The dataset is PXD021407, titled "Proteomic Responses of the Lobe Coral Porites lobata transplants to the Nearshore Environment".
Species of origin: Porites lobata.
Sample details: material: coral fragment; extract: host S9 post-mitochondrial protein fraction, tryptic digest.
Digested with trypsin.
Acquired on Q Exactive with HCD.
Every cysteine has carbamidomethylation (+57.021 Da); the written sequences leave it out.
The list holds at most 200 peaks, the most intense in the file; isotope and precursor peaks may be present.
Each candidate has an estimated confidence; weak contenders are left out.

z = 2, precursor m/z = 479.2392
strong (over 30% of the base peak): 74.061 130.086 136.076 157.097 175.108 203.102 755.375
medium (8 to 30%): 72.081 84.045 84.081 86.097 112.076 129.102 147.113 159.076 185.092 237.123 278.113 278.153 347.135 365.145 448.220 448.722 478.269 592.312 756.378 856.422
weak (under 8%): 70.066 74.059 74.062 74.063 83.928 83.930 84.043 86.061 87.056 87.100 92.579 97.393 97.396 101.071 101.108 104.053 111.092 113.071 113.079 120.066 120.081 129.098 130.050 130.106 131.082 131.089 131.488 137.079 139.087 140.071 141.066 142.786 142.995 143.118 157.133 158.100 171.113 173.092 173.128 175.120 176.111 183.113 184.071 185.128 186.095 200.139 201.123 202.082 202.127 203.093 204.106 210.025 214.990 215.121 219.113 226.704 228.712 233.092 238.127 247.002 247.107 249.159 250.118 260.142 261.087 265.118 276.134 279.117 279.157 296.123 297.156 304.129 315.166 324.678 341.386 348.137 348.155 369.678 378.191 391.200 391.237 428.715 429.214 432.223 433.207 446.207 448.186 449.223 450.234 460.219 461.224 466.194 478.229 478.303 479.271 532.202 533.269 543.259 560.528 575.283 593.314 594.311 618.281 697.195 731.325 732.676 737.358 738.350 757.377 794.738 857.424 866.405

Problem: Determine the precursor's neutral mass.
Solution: Result 956.464 Da; calc: (m/z − 1.00728) × 2.

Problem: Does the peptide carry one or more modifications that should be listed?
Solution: No, none.

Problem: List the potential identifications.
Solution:
  TTYNSIMK | confident, 99%

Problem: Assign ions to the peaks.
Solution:
- a1, 74.061
- immonium K-NH3, 84.081
- immonium L/I, 86.097
- immonium N, 87.056
- immonium L/I 13C, 87.100
- immonium K, 101.108
- immonium M, 104.053
- y1-H2O, 129.102
- y1-NH3, 130.086
- y1-H2O 13C, 130.106
- y1-NH3 13C, 131.089
- immonium Y, 136.076
- immonium Y 13C, 137.079
- y1, 147.113
- internal SI-CO, 173.128
- a2, 175.108
- a2 13C, 176.111
- internal SI-H2O, 183.113
- internal NS-H2O, 184.071
- b2-H2O, 185.092
- b2-H2O 13C, 186.095
- internal SI, 201.123
- internal NS, 202.082
- internal SI 13C, 202.127
- b2, 203.102
- b2 13C, 204.106
- internal TY-CO, 237.123
- internal TY-CO 13C, 238.127
- internal TY-H2O, 247.107
- internal YN-CO, 250.118
- y2-H2O, 260.142
- internal TY, 265.118
- internal YN, 278.113
- y2, 278.153
- internal YN 13C, 279.117
- y2 13C, 279.157
- internal NSI-H2O, 297.156
- internal NSI, 315.166
- internal YNS-H2O, 347.135
- internal YNS-H2O 13C, 348.137
- b3-H2O, 348.155
- internal YNS, 365.145
- y6-NH3++, 369.678
- y6++, 378.191
- y3, 391.237
- y7++, 428.715
- y7++ 13C, 429.214
- internal NSIM, 446.207
- internal TYNS, 466.194
- internal YNSI, 478.229
- y5-NH3, 575.283
- y5, 592.312
- y5 13C, 593.314
- y6-H2O, 737.358
- y6-NH3, 738.350
- y6, 755.375
- y6 13C, 756.378
- y6 13C2, 757.377
- y7, 856.422
- y7 13C, 857.424

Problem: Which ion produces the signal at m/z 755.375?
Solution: m/z 755.375 is labelled y6, which refers to the last 6 residues (YNSIMK), charge 1+.

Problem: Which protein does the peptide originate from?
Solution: Actin (PLOB_00035837, A0ABN8MVY4), residues 278 to 285; number of other genes with the same peptide: 7.